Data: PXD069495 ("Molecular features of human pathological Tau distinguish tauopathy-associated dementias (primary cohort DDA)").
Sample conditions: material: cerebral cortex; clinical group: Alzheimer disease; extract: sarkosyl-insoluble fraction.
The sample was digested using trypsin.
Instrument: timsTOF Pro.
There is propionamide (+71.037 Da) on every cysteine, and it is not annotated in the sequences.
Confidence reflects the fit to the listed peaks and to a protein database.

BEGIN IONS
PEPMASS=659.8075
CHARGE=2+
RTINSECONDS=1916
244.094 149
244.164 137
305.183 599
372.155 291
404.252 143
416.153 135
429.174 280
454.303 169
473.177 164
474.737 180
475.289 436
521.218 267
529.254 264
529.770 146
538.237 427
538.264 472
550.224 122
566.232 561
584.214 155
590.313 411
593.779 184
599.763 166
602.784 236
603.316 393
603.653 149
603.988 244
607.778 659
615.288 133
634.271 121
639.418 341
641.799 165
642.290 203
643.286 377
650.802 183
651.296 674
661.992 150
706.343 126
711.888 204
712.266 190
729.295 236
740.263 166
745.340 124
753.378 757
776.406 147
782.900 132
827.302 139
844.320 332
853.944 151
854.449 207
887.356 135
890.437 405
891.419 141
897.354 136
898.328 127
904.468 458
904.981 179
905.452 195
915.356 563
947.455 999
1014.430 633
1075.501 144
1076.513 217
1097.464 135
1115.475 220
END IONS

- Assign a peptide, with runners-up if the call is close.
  {"NEQGHYDAVTGK": 0.99}

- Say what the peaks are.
    244.094 b2
  305.183 y3
  372.155 b3
  404.252 y4
  429.174 b4
  473.177 int(GHYD)
  475.289 y5
  529.254 y10-18(2+)
  538.237 a5
  538.264 y10(2+)
  566.232 b5
  590.313 y6
  593.779 y11-18(2+)
  602.784 y11(2+)
  650.802 precursor-18(2+)
  651.296 precursor-17(2+)
  712.266 b6-17
  729.295 b6
  753.378 y7
  827.302 b7-17
  844.320 b7
  890.437 y8
  897.354 b8-18
  898.328 b8-17
  915.356 b8
  947.455 y9
  1014.430 b9
  1075.501 y10
  1097.464 b10-18
  1115.475 b10

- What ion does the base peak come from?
  m/z 947.455 represents y9, namely the last 9 residues (GHYDAVTGK), charge 1+.

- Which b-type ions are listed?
  b2, b3, b4, b5, b6, b7, b8, b9 and b10.